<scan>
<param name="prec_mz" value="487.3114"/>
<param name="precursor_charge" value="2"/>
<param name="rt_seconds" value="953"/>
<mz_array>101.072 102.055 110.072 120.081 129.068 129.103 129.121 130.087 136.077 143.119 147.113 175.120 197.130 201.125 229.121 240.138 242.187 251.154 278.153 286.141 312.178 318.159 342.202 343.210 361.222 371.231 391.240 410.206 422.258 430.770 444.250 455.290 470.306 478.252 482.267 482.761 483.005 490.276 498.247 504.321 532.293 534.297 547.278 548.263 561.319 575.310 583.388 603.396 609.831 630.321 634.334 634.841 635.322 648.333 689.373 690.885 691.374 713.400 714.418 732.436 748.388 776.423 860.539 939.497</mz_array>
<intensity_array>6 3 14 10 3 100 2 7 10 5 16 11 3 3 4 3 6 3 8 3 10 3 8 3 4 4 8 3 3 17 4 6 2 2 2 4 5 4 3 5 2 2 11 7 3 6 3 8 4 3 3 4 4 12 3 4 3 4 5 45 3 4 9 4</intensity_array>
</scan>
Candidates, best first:
1. LKEVILMK (confidence 99%)
Formula: C45H84N10O11S
Precursor error: +4.2 ppm
Matched intensity: 56%
Cleavages seen: 7 of 7
Taxon: Acididesulfobacillus acetoxydans
Measured neutral mass: 972.608 Da
Order taken from the database: none
Peaks accounted for: 102.055 -> Imm-E, 129.103 -> y(1)-H2O, 130.087 -> y(1)-NH3, 147.113 -> y(1), 242.187 -> b(2), 278.153 -> y(2), 342.202 -> int. EVI, 371.231 -> b(3), 391.240 -> y(3), 422.258 -> y(7)-NH3++, 430.770 -> y(7)++, 455.290 -> int. EVIL, 470.306 -> b(4), 504.321 -> y(4), 583.388 -> b(5), 603.396 -> y(5), 714.418 -> y(6)-H2O, 732.436 -> y(6), 860.539 -> y(7)

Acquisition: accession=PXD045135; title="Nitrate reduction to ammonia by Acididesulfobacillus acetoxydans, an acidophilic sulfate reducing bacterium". Organism of origin: Acididesulfobacillus acetoxydans. Sample conditions: strain: DSM 29876; material: cells; medium: anoxic basal medium with glycerol and yeast extract; time: mid-exponential phase; treatment: nitrate as electron acceptor (20 mM nitrate). Proteins were subjected to digestion with trypsin. Precursors were fragmented using HCD; instrument: Orbitrap Exploris 480.